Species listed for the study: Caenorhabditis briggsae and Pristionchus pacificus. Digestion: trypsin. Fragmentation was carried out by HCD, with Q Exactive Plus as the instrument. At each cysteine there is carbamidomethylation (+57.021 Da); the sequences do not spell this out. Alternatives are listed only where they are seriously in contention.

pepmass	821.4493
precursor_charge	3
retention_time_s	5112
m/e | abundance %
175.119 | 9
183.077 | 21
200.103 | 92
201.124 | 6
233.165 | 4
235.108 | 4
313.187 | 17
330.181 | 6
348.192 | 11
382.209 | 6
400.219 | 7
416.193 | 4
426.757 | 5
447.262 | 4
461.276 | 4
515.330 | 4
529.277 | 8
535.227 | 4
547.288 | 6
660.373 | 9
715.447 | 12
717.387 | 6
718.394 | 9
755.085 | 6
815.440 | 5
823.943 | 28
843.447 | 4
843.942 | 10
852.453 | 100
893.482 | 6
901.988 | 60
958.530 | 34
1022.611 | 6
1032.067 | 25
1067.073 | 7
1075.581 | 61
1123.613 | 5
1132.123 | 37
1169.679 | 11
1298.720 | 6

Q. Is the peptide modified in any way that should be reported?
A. No, none to report.

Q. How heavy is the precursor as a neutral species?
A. Subtract 1.00728 from the m/z and multiply the result by 3: 2461.326 Da.

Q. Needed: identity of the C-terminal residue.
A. Arginine, i.e. R.

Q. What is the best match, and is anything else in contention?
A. AQISFLVGPNHEFGLHSINLIR
Match confidence: confident, 99%
Close rivals: n/a

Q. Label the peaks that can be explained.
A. 175.119 y1; 183.077 b2-NH3; 200.103 b2; 201.124 IS internal; 235.108 SF internal; 313.187 b3; 330.181 ISF-H2O internal; 348.192 ISF internal; 382.209 b4-H2O; 400.219 b4; 426.757 y7++; 447.262 SFLV internal; 461.276 ISFL internal; 515.330 y4; 529.277 b5-H2O; 547.288 b5; 660.373 b6; 715.447 y6; 717.387 y19+++; 718.394 y12++; 755.085 y20+++; 815.440 precursor-H2O+++; 823.943 y14++; 843.447 y15-H2O++; 843.942 y15-NH3++; 852.453 y15++; 893.482 y16-NH3++; 901.988 y16++; 958.530 y17++; 1022.611 y9; 1032.067 y18++; 1067.073 y19-NH3++; 1075.581 y19++; 1123.613 y20-NH3++; 1132.123 y20++; 1169.679 y10; 1298.720 y11